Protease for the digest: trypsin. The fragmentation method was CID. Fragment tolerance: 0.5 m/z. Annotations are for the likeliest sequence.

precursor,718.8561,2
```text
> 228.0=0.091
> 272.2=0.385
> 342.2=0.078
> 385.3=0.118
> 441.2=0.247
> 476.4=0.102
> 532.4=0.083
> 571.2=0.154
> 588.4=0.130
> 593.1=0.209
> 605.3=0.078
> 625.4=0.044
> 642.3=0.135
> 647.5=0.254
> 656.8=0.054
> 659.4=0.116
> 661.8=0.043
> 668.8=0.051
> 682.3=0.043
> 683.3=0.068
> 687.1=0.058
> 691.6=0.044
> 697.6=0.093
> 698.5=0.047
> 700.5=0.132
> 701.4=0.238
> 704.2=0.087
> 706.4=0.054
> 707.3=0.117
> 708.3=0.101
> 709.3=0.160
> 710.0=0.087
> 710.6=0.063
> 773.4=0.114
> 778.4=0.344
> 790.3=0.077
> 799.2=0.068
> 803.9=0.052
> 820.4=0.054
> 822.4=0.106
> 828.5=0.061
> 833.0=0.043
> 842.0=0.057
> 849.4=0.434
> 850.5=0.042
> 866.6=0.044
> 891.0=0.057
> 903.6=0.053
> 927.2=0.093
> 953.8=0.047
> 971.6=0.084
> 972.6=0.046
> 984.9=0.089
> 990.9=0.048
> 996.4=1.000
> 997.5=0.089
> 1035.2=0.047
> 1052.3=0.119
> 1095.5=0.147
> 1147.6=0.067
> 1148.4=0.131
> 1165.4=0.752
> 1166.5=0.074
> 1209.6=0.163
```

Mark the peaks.
272.2	y(2)
385.3	y(3)
532.4	y(4)
647.5	y(5)
778.4	y(6)
849.4	y(7)
996.4	y(8)
1095.5	y(9)
1209.6	y(10)
605.3	y(10)^2
661.8	y(11)^2
228.0	b(2)
342.2	b(3)
441.2	b(4)
588.4	b(5)
659.4	b(6)
790.3	b(7)
1052.3	b(9)
1165.4	b(10)
571.2	b(5)-17
642.3	b(6)-17
773.4	b(7)-17
1147.6	b(10)-18
1148.4	b(10)-17
710.0	p-18^2
850.5	y(7) 13C
997.5	y(8) 13C
1166.5	b(10) 13C

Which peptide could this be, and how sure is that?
{"NLNVFAMDM[Oxidation]IPR": 0.99}

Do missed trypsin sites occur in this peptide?
None.

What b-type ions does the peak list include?
b2, b3, b4, b5, b6, b7, b9 and b10.

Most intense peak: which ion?
The ion observed at m/z 996.4 is y(8). It represents the last 8 residues (FAMDMIPR), charge 1+.